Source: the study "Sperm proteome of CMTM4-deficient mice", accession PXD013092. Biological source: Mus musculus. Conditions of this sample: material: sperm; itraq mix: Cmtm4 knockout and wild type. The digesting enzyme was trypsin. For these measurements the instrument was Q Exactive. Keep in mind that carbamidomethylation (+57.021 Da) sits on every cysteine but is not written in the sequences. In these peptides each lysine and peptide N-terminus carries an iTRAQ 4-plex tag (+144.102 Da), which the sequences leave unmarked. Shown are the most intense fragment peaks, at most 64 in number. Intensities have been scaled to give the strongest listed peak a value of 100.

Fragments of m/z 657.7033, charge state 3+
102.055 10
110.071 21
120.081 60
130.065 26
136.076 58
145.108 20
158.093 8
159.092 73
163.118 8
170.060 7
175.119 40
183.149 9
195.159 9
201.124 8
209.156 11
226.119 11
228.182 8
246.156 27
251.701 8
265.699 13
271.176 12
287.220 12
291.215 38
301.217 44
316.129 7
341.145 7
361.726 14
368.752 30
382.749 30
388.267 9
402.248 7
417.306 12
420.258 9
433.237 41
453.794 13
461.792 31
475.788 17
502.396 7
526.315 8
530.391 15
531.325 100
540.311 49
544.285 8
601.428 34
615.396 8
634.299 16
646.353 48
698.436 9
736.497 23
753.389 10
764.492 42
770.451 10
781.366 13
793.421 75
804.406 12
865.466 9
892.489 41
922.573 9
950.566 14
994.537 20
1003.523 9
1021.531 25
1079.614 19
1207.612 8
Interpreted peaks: 175.119 y1 +R; 531.325 y5; 646.353 y6 +D; 793.421 y7 +F; 892.489 y8 +V; 1021.531 y9 +E; 1207.612 y10 +W; 417.306 b1 +K; 209.156 b1^2; 530.391 b2 +I; 265.699 b2^2; 601.428 b3 +A; 301.217 b3^2; 764.492 b4 +Y; 382.749 b4^2; 950.566 b5 +W; 475.788 b5^2; 1079.614 b6 +E; 540.311 b6^2; 158.093 y1-NH3; 271.176 y2-NH3; 1003.523 y9-H2O; 502.396 a2; 736.497 a4; 922.573 a5; 316.129 int WE; 102.055 immonium E; 120.081 immonium F; 136.076 immonium Y; 159.092 immonium W; 145.108 intact tag
Best hit: KIAYWEVFDGSVIR
Confidence: confident
Other possibilities: none close
Theoretical neutral mass: 1970.0869 Da
Intensity explained: 66%
Bond coverage: 10 of 13
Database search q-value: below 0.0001
Measured neutral mass: 1970.088 Da
Order not fixed by the main ion series: G10-I13